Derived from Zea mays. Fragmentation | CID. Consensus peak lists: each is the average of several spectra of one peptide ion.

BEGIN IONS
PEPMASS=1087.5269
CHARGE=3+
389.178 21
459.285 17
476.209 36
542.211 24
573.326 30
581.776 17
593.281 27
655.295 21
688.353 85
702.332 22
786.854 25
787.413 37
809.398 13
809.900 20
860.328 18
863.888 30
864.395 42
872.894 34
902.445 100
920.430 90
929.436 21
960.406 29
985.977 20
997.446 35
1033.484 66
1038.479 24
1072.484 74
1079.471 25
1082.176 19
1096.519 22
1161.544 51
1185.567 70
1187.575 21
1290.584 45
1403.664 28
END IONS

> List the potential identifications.
M(ox)LQSPDGDVIITNDGATILEQMDVDNQIAK (confidence 99%)

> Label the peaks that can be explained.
{"902.445": "y8", "688.353": "y6", "1072.484": "b10", "1185.567": "b11", "1033.484": "y9", "1161.544": "y10", "1290.584": "y11", "787.413": "y7", "476.209": "b4", "573.326": "y5", "1403.664": "y12", "1038.479": "y19++", "702.332": "y12++", "389.178": "b3", "809.900": "y14++ M+1", "860.328": "b8", "459.285": "y4", "809.398": "y14++"}